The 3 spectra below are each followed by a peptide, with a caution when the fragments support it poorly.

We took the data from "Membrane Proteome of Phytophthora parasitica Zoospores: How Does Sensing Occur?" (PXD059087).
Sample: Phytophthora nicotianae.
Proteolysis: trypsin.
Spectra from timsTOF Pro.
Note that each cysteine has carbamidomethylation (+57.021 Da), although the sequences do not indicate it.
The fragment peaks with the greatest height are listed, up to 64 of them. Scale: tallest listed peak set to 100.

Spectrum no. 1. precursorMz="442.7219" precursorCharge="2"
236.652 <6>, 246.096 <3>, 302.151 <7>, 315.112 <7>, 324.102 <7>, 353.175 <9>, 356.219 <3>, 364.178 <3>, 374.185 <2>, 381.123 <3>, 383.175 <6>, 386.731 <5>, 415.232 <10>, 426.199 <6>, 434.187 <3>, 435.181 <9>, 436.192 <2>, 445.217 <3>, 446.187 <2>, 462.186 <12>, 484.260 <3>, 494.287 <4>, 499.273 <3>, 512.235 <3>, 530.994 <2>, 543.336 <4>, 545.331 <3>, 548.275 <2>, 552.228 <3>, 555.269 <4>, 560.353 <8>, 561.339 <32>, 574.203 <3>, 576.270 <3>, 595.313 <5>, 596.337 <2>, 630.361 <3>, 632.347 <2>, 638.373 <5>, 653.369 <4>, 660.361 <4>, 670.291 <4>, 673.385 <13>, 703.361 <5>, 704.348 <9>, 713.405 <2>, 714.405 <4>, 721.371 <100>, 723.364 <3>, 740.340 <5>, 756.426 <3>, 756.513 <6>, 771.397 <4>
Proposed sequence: YCGPFIK
Match probability: 70%
Close rivals: another sequence or form, 30%
Explained peaks:
236.652 <6> <unknown>, 246.096 <3> <unknown>, 302.151 <7> <int(GPF)>, 315.112 <7> <int(CGP)>, 324.102 <7> <b2>, 353.175 <9> <unknown>, 356.219 <3> <unknown>, 364.178 <3> <unknown>, 374.185 <2> <unknown>, 381.123 <3> <b3>, 383.175 <6> <unknown>, 386.731 <5> <unknown>, 415.232 <10> <int(GPFI)>, 426.199 <6> <unknown>, 434.187 <3> <unknown>, 435.181 <9> <unknown>, 436.192 <2> <unknown>, 445.217 <3> <unknown>, 446.187 <2> <unknown>, 462.186 <12> <unknown>, 484.260 <3> <unknown>, 494.287 <4> <unknown>, 499.273 <3> <unknown>, 512.235 <3> <unknown>, 530.994 <2> <unknown>, 543.336 <4> <unknown>, 545.331 <3> <unknown>, 548.275 <2> <unknown>, 552.228 <3> <unknown>, 555.269 <4> <unknown>, 560.353 <8> <unknown>, 561.339 <32> <y5>, 574.203 <3> <unknown>, 576.270 <3> <unknown>, 595.313 <5> <unknown>, 596.337 <2> <unknown>, 630.361 <3> <unknown>, 632.347 <2> <unknown>, 638.373 <5> <unknown>, 653.369 <4> <unknown>, 660.361 <4> <unknown>, 670.291 <4> <unknown>, 673.385 <13> <unknown>, 703.361 <5> <unknown>, 704.348 <9> <y6-NH3>, 713.405 <2> <unknown>, 714.405 <4> <unknown>, 721.371 <100> <y6>, 723.364 <3> <unknown>, 740.340 <5> <unknown>, 756.426 <3> <unknown>, 756.513 <6> <unknown>, 771.397 <4> <unknown>

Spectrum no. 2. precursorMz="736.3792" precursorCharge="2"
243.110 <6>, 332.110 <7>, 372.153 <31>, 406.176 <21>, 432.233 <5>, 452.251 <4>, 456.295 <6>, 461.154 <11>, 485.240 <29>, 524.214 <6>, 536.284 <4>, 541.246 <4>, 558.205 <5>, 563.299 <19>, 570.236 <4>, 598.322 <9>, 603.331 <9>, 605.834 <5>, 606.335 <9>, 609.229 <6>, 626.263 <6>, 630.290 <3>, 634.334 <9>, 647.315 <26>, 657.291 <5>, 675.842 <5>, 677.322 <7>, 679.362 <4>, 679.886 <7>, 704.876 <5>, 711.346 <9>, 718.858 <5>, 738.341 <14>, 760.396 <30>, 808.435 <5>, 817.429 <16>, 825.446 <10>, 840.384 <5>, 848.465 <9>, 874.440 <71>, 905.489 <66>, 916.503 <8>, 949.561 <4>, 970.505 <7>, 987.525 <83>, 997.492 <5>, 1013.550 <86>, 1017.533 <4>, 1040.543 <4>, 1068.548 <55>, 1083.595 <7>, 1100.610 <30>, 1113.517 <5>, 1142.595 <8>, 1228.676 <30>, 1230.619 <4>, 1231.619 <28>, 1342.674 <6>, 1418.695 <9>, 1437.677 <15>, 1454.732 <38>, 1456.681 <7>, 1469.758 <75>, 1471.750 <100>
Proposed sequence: NEQILNLNTEQR
Match probability: 99%
Explained peaks:
243.110 <6> <unknown>, 332.110 <7> <unknown>, 372.153 <31> <b3>, 406.176 <21> <unknown>, 432.233 <5> <unknown>, 452.251 <4> <unknown>, 456.295 <6> <unknown>, 461.154 <11> <unknown>, 485.240 <29> <b4>, 524.214 <6> <unknown>, 536.284 <4> <unknown>, 541.246 <4> <unknown>, 558.205 <5> <unknown>, 563.299 <19> <unknown>, 570.236 <4> <unknown>, 598.322 <9> <b5>, 603.331 <9> <unknown>, 605.834 <5> <y10-H2O 2+>, 606.335 <9> <unknown>, 609.229 <6> <unknown>, 626.263 <6> <unknown>, 630.290 <3> <y5-NH3>, 634.334 <9> <unknown>, 647.315 <26> <y5>, 657.291 <5> <unknown>, 675.842 <5> <unknown>, 677.322 <7> <unknown>, 679.362 <4> <y11 2+>, 679.886 <7> <unknown>, 704.876 <5> <unknown>, 711.346 <9> <unknown>, 718.858 <5> <unknown>, 738.341 <14> <unknown>, 760.396 <30> <y6>, 808.435 <5> <unknown>, 817.429 <16> <unknown>, 825.446 <10> <b7>, 840.384 <5> <unknown>, 848.465 <9> <unknown>, 874.440 <71> <y7>, 905.489 <66> <unknown>, 916.503 <8> <unknown>, 949.561 <4> <unknown>, 970.505 <7> <y8-NH3>, 987.525 <83> <y8>, 997.492 <5> <unknown>, 1013.550 <86> <unknown>, 1017.533 <4> <unknown>, 1040.543 <4> <b9>, 1068.548 <55> <unknown>, 1083.595 <7> <y9-NH3>, 1100.610 <30> <y9>, 1113.517 <5> <unknown>, 1142.595 <8> <unknown>, 1228.676 <30> <y10>, 1230.619 <4> <unknown>, 1231.619 <28> <unknown>, 1342.674 <6> <unknown>, 1418.695 <9> <unknown>, 1437.677 <15> <unknown>, 1454.732 <38> <unknown>, 1456.681 <7> <unknown>, 1469.758 <75> <unknown>, 1471.750 <100> <parent>
Likely also present: SDEEPVDVM[Oxidation]PAIR (2+), giving b3 332.110, y4 456.295, b4 461.154, b5 558.205, y5 603.331, y7 817.429, y9 1013.550, y10 1142.595

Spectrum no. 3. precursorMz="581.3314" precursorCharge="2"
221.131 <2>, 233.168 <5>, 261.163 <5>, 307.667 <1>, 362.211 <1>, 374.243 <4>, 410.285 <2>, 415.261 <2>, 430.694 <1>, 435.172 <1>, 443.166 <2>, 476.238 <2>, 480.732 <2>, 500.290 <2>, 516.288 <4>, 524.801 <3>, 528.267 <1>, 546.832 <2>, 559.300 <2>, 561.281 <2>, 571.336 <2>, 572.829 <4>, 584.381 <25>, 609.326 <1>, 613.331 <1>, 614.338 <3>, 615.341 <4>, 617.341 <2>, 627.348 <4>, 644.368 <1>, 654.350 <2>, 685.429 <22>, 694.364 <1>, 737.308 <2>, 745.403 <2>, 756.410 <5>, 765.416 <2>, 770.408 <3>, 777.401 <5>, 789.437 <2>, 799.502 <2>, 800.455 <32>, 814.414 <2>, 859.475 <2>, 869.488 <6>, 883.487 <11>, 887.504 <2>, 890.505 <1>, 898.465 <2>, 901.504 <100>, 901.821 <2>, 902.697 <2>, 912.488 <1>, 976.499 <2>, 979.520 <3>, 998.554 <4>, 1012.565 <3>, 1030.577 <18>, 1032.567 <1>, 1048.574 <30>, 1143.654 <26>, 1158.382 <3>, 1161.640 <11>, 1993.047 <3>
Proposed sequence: IFTDTPLVQK
Match probability: 99%
Explained peaks:
221.131 <2> <unknown>, 233.168 <5> <a2>, 261.163 <5> <b2>, 307.667 <1> <unknown>, 362.211 <1> <b3>, 374.243 <4> <y3>, 410.285 <2> <unknown>, 415.261 <2> <unknown>, 430.694 <1> <unknown>, 435.172 <1> <unknown>, 443.166 <2> <unknown>, 476.238 <2> <unknown>, 480.732 <2> <unknown>, 500.290 <2> <unknown>, 516.288 <4> <unknown>, 524.801 <3> <unknown>, 528.267 <1> <unknown>, 546.832 <2> <unknown>, 559.300 <2> <unknown>, 561.281 <2> <unknown>, 571.336 <2> <unknown>, 572.829 <4> <unknown>, 584.381 <25> <y5>, 609.326 <1> <unknown>, 613.331 <1> <unknown>, 614.338 <3> <unknown>, 615.341 <4> <unknown>, 617.341 <2> <unknown>, 627.348 <4> <unknown>, 644.368 <1> <unknown>, 654.350 <2> <unknown>, 685.429 <22> <y6>, 694.364 <1> <unknown>, 737.308 <2> <unknown>, 745.403 <2> <unknown>, 756.410 <5> <unknown>, 765.416 <2> <unknown>, 770.408 <3> <b7-H2O>, 777.401 <5> <unknown>, 789.437 <2> <unknown>, 799.502 <2> <unknown>, 800.455 <32> <y7>, 814.414 <2> <unknown>, 859.475 <2> <unknown>, 869.488 <6> <b8-H2O>, 883.487 <11> <y8-H2O>, 887.504 <2> <b8>, 890.505 <1> <unknown>, 898.465 <2> <unknown>, 901.504 <100> <y8>, 901.821 <2> <unknown>, 902.697 <2> <unknown>, 912.488 <1> <unknown>, 976.499 <2> <unknown>, 979.520 <3> <unknown>, 998.554 <4> <unknown>, 1012.565 <3> <unknown>, 1030.577 <18> <y9-H2O>, 1032.567 <1> <unknown>, 1048.574 <30> <y9>, 1143.654 <26> <unknown>, 1158.382 <3> <unknown>, 1161.640 <11> <unknown>, 1993.047 <3> <unknown>